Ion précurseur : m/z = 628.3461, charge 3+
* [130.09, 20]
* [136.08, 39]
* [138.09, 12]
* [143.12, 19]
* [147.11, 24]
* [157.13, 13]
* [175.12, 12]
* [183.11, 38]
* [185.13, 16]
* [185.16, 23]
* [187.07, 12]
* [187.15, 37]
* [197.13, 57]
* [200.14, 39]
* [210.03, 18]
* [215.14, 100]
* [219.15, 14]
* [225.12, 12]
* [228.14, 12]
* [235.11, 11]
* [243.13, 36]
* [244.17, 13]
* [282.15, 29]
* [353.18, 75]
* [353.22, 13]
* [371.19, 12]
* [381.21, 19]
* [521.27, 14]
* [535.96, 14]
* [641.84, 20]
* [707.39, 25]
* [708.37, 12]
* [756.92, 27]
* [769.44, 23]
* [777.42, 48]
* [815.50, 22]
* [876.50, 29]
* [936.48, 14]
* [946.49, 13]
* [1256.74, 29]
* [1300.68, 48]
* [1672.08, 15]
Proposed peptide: EIQVIENNQALAD[Carbamidomethyl]KLK
Conf.: 30%
Alternatives: EIQVIENNQALADK[Carbamidomethyl]LK (5%)
What each peak is (top candidate):
130.09  y(1)-NH3
147.11  y(1)
215.14  a(2)
225.12  b(2)-H2O
243.13  b(2)
353.18  b(3)-H2O
371.19  b(3)
641.84  y(11)-H2O^2
707.39  y(12)^2
756.92  y(13)^2
815.50  y(7)
1300.68  y(11)

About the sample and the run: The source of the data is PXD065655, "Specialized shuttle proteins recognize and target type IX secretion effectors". The sample under study is from Flavobacterium johnsoniae. The sample: strain: CJ1827 (streptomycin-resistant derivative of ATCC 17061); material: cell lysate; medium: Casitone Yeast Extract (CYE); extract: anti-GFP co-immunoprecipitation after DSSO cross-linking. The proteins underwent trypsin digestion. Instrument: Q Exactive Plus. Fragment peaks have been charge-reduced to 1+ wherever their charge could be determined.